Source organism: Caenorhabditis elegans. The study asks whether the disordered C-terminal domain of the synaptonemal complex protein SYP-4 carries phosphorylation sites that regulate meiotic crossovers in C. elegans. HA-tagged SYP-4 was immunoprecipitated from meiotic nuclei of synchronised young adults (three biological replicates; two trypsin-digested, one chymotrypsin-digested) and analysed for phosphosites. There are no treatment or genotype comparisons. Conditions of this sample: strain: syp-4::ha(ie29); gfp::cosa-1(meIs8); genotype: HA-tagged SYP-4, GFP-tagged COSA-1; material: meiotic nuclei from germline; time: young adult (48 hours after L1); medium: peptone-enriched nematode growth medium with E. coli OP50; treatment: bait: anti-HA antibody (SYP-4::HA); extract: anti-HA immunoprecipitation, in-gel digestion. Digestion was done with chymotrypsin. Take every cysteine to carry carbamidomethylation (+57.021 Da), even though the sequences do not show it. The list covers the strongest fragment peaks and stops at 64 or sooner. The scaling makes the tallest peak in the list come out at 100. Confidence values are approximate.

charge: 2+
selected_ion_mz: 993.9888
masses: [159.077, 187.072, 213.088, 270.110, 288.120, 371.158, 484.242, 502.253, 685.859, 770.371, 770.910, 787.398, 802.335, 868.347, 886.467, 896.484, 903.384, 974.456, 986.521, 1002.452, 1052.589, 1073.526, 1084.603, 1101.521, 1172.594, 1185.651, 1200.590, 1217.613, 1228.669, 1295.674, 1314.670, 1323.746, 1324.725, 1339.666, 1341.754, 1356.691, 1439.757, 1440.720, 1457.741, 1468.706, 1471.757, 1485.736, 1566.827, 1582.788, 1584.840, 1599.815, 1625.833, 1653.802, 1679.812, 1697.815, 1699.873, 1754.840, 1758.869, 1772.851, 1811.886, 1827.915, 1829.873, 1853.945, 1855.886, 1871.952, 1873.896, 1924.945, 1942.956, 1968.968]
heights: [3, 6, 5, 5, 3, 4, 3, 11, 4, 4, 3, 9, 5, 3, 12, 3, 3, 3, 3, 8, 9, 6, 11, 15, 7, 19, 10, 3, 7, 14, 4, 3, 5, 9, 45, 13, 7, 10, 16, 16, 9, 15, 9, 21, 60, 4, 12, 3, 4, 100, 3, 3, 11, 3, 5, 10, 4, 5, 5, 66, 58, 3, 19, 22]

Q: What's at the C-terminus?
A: Leucine or isoleucine (L/I).

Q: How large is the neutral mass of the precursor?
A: Take the m/z, subtract 1.00728, multiply what remains by 2, and you get 1985.963 Da.

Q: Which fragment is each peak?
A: 1697.815: b15; 1871.952: y17; 1584.840: y14; 1341.754: y12; 1582.788: b14; 1185.651: y11; 1457.741: a13; 1468.706: b13-NH3; 1101.521: b10; 1485.736: b13; 1356.691: b12; 886.467: y8; 502.253: y5; 1084.603: y10; 1200.590: b11; 787.398: y7; 1566.827: y14-H2O; 1339.666: b12-NH3; 1002.452: b9; 1439.757: y13-NH3; 1172.594: a11; 1073.526: a10; 187.072: b2; 1855.886: b17; 1324.725: y12-NH3; 270.110: b3-H2O; 802.335: b7; 1853.945: y17-H2O; 213.088: internal PD; 371.158: internal PDGT; 770.371: y7-NH3; 1679.812: b15-H2O; 974.456: a9; 159.077: a2; 484.242: y5-H2O; 1323.746: y12-H2O; 1699.873: y15; 1754.840: b16; 288.120: b3; 903.384: b8

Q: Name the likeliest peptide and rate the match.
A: DATDQDRTVVVREPDGTL
Match probability: 0.99
Competing matches: none